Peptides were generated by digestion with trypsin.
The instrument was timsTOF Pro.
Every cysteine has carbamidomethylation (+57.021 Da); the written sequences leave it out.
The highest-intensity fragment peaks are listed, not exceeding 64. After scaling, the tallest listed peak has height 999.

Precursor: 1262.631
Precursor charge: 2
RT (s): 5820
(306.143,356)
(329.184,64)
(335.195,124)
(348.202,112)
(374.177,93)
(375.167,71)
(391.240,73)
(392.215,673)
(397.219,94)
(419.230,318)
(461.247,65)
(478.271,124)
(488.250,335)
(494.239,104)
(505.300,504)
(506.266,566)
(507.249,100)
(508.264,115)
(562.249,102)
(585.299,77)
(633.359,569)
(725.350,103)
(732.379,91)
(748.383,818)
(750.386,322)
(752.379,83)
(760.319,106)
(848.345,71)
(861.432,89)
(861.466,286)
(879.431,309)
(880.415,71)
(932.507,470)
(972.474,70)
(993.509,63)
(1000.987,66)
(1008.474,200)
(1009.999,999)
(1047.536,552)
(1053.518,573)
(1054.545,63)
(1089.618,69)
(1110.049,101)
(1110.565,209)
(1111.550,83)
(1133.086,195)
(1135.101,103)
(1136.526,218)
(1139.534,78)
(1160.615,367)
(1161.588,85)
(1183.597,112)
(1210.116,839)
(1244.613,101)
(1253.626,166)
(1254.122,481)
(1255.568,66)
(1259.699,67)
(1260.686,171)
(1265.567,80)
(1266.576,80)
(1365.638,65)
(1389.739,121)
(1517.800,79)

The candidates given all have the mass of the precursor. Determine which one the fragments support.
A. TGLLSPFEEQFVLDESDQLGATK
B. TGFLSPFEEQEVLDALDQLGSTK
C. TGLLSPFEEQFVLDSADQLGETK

Answer: B
Matched b and y ions stand at 2 for A, 22 for B and 2 for C.

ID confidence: high
Peak assignments: 306.143 b3, 335.195 y3, 392.215 y4, 419.230 b4, 488.250 b5-H2O, 505.300 y5, 506.266 b5, 585.299 b6-H2O, 633.359 y6, 732.379 b7-H2O, 748.383 y7, 750.386 b7, 760.319 internal PFEEQE, 861.466 y8, 879.431 b8, 932.507 y9, 1000.987 y18-H2O++, 1008.474 b9, 1009.999 y18++, 1047.536 y10, 1053.518 y19++, 1110.049 y20++, 1136.526 b10, 1160.615 y11, 1183.597 y21++, 1253.626 prec-H2O++, 1254.122 prec-NH3++, 1259.699 y12, 1265.567 b11, 1266.576 b11 isotope